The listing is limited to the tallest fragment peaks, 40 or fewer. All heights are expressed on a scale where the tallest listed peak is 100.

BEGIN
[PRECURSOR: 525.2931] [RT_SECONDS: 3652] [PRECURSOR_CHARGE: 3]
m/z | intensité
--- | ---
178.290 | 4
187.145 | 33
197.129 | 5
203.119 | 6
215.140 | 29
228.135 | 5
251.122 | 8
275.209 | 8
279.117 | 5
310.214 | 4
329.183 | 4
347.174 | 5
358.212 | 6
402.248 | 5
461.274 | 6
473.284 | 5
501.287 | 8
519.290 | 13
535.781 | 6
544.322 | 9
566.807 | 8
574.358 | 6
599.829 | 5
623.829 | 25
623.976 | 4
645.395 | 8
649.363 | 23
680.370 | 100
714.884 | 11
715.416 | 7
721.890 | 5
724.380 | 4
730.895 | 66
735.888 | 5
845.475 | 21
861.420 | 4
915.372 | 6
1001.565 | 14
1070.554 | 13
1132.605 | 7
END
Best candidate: ITLNMGVGE[Methyl]AIADKK
Confidence in the match: strong, 90%
Modifications: methylation on E9 | Chemical formula: C68H120N18O22S | Precursor mass error: +1.9 ppm | Explained intensity: 73% | Cleavages seen: 10 of 14 | Protein match: Large ribosomal subunit protein uL5 (rplE, P62401) | Position in protein: 34-48 | Protein's organism: Escherichia coli
Fragment matches:
| m/z | ion |
|---|---|
| 187.145 | a2 |
| 197.129 | b2-H2O |
| 215.140 | b2 |
| 228.135 | internal LN |
| 275.209 | y2 |
| 310.214 | b3-H2O |
| 329.183 | internal TLN |
| 461.274 | y4 |
| 501.287 | y10++ |
| 519.290 | prec-H2O+++ |
| 566.807 | y11++ |
| 574.358 | y5 |
| 623.829 | y12++ |
| 645.395 | y6 |
| 680.370 | y13++ |
| 721.890 | y14-H2O++ |
| 730.895 | y14++ |
| 845.475 | y8 |
| 1001.565 | y10 |
| 1132.605 | y11 |

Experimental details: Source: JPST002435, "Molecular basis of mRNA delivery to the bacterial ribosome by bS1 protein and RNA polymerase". Sampled organism(s): Escherichia coli. Experimental condition: fraction: peptide SEC fraction 10. Cleaved with trypsin. Instrument = Orbitrap Fusion Lumos; fragmentation = HCD.